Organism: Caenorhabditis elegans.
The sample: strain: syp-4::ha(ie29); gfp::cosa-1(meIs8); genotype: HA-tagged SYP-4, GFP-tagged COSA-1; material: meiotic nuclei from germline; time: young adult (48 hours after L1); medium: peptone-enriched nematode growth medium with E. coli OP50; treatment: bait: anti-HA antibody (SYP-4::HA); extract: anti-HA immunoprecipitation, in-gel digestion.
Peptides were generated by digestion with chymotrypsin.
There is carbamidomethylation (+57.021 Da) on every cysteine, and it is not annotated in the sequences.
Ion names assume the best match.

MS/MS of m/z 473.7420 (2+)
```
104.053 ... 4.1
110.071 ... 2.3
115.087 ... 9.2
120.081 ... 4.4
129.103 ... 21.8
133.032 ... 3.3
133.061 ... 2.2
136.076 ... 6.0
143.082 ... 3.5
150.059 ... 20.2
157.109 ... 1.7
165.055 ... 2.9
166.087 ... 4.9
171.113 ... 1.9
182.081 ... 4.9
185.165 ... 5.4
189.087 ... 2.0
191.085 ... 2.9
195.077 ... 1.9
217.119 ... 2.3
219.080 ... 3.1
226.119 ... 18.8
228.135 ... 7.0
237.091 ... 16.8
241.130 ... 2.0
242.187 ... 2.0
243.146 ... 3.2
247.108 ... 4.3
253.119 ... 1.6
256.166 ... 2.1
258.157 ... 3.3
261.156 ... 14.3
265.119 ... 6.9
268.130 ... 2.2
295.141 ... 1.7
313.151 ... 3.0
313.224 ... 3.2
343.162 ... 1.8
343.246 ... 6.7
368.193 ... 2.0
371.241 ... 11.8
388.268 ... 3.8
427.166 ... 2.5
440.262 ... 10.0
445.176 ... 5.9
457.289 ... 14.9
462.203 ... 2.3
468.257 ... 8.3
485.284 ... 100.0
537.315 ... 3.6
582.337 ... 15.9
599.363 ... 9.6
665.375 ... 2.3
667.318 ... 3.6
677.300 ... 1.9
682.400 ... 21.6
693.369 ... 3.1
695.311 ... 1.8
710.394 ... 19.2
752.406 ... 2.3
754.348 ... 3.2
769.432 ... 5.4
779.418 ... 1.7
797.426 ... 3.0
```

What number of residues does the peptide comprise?
It contains 8 residues.

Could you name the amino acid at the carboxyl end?
Methionine, i.e. M.

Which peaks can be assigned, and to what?
y(1) +M: 150.059
y(2) +S: 237.091
y(4) +PQ: 462.203
b(2) +RT: 258.157
b(3) +I: 371.241
b(4) +N: 485.284
b(4)++: 243.146
b(5) +P: 582.337
b(6) +Q: 710.394
b(7) +S: 797.426
y(2)-H2O: 219.080
y(4)-NH3: 445.176
b(2)-NH3: 241.130
b(4)-NH3: 468.257
b(6)-NH3: 693.369
b(7)-H2O: 779.418
a(3): 343.246
a(4): 457.289
a(6): 682.400
a(7): 769.432
internal PQ: 226.119
internal IN: 228.135
internal PQS-H2O: 295.141
internal PQS: 313.151
imm M: 104.053

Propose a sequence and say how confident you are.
{"RTINPQSM": "99%"}

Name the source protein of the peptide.
26S proteasome non-ATPase regulatory subunit 14 (rpn-11, O76577), residues 163 to 170.